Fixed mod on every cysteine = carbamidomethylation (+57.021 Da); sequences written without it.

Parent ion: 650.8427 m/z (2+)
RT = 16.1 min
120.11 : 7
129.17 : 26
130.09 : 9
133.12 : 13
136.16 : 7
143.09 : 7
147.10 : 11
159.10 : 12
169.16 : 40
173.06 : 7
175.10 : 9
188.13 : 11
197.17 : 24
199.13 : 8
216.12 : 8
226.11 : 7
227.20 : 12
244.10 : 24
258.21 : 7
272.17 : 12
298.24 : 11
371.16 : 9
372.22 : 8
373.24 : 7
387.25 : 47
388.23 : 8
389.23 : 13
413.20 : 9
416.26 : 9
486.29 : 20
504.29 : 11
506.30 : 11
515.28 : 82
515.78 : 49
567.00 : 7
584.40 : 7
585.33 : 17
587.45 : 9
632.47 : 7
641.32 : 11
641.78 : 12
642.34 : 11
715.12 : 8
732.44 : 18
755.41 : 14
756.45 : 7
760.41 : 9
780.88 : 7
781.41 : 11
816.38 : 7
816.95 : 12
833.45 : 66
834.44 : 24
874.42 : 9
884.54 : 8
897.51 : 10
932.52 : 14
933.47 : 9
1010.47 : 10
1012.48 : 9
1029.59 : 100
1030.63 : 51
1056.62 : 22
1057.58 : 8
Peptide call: TGIPVTDIDQNK - very strong
Modified residues: none
Chemical formula: C55H93N15O21
Theoretical neutral mass: 1299.6670 Da
Backbone bonds with an ion: 8 of 11
Organism: Nitrosopumilus maritimus
Measured neutral mass: 1299.671 Da
Fragment matches: 129.17 is y1-H2O, 147.10 is y1, 159.10 is b2, 272.17 is b3, 371.16 is y3-H2O, 389.23 is y3, 486.29 is y4-H2O, 504.29 is y4, 515.28 is y9^2+, 641.78 is prec-H2O^2+, 732.44 is y6, 816.38 is y7-NH3, 833.45 is y7, 834.44 is y7 M+1, 884.54 is a9, 932.52 is y8, 933.47 is y8 M+1, 1029.59 is y9, 1030.63 is y9 M+1

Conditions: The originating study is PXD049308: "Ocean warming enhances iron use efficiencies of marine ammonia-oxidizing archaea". The sample comes from Nitrosopumilus maritimus SCM1. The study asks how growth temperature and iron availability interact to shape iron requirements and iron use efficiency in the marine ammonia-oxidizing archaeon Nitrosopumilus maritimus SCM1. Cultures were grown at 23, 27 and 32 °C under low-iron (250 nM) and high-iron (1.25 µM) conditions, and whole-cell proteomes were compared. Sample conditions: strain: SCM1; material: whole cells; medium: trace metal clean medium with 1 mM ammonia. The peptides result from digestion with trypsin. Acquisition was done on Orbitrap Fusion. Low-resolution MS/MS; allow 0.5 m/z on fragment masses.